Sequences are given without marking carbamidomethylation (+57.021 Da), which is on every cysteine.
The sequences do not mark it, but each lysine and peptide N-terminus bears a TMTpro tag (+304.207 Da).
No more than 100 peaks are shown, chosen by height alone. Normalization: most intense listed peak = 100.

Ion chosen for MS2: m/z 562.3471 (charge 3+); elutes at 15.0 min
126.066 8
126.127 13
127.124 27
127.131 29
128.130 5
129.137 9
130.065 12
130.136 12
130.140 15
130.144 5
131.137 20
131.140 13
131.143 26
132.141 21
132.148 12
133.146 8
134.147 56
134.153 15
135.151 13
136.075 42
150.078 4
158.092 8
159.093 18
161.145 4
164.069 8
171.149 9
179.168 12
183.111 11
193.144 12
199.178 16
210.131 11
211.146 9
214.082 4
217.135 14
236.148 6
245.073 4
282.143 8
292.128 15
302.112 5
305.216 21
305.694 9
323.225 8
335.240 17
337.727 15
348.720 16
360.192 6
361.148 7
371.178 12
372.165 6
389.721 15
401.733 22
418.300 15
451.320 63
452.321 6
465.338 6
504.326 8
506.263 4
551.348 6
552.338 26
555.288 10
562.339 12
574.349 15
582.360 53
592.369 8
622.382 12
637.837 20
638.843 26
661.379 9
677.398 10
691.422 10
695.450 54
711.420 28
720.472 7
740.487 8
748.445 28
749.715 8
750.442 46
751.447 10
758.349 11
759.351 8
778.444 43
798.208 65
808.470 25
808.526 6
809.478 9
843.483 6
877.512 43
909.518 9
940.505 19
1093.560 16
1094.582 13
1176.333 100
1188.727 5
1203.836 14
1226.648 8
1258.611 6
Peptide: LSSWVLLMK, confident, 99%
Theoretical neutral mass: 1684.0243 Da
Precursor mass error: -2.9 ppm
Share of listed intensity explained: 41%
Bond coverage: 7 of 8
Source protein: Alpha-1-antitrypsin (SERPINA1, P01009)
Protein's organism: Homo sapiens
Measured neutral mass: 1684.019 Da
Order not fixed by the main ion series: none
What each peak is:
reporter	126.127
reporter	127.124
reporter	127.131
reporter	128.130
reporter	129.137
reporter	130.136
reporter	130.140
reporter	130.144
reporter	131.137
reporter	131.140
reporter	131.143
reporter	132.141
reporter	132.148
reporter	133.146
reporter	134.147
reporter	134.153
reporter	135.151
immonium W	159.093
cleaved tag	305.216
internal-SSW	361.148
b1+	418.300
y1+	451.320
y1+ isotope	452.321
b3-H2O+	574.349
y2+	582.360
b3+	592.369
y3+	695.450
b4+	778.444
y4+	808.526
b5+	877.512

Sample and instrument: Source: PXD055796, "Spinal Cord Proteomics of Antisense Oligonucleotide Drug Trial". The sample material stems from Homo sapiens. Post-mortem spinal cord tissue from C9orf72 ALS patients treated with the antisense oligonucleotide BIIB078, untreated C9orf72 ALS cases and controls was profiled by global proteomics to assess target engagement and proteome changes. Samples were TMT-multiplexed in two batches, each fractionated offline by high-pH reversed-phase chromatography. Protease used: trypsin. The measurements used Orbitrap Astral as the mass spectrometer and HCD for fragmentation.